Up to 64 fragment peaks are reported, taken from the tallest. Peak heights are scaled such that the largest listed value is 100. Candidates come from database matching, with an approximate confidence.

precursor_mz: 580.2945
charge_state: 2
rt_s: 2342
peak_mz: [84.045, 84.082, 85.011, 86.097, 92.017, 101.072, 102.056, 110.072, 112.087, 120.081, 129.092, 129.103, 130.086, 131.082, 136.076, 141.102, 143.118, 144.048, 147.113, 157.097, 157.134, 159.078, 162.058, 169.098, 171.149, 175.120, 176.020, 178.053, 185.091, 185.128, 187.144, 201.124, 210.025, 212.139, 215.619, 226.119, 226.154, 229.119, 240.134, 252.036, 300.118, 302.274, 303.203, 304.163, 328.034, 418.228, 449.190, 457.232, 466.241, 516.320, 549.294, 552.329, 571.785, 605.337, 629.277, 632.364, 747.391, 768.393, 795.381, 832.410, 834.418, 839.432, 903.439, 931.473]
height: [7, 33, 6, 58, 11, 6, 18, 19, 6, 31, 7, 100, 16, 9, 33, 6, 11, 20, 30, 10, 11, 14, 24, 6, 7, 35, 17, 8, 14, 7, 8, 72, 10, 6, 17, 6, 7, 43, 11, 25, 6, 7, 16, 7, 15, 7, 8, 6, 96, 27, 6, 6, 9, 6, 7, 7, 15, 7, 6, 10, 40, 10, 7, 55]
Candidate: VEPSDTIDGVK
Estimated probability: 0.99
Formula: C49H82N12O20 | Monoisotopic mass: 1158.5768 Da | Precursor error: -2.1 ppm | Matched intensity: 57% | Bonds covered: 8 of 10 | Neutral mass: 1158.574 Da | Order taken from the database: V1-E2, G9-V10
Labelled peaks:
84.05 immonium E-H2O
84.08 immonium K-NH3
86.10 immonium L/I
102.06 immonium E
129.10 y1-H2O+
130.09 y1-NH3+
147.11 y1+
157.10 internal GV
185.09 internal PS
201.12 a2+
229.12 b2+
300.12 internal PSD
303.20 y3+
418.23 y4+
457.23 y9-H2O++
466.24 y9++
571.79 p-NH3++
629.28 b6+
632.36 y6+
747.39 y7+
834.42 y8+
931.47 y9+

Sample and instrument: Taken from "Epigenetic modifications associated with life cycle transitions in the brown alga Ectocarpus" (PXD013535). Sample organism: Ectocarpus siliculosus. Sample details: strain: Ec32; material: histones from isolated nuclei; extract: acid-extracted histones, SDS-PAGE gel band, protease digest. Proteins were digested with trypsin. These are HCD spectra acquired on Q Exactive HF-X.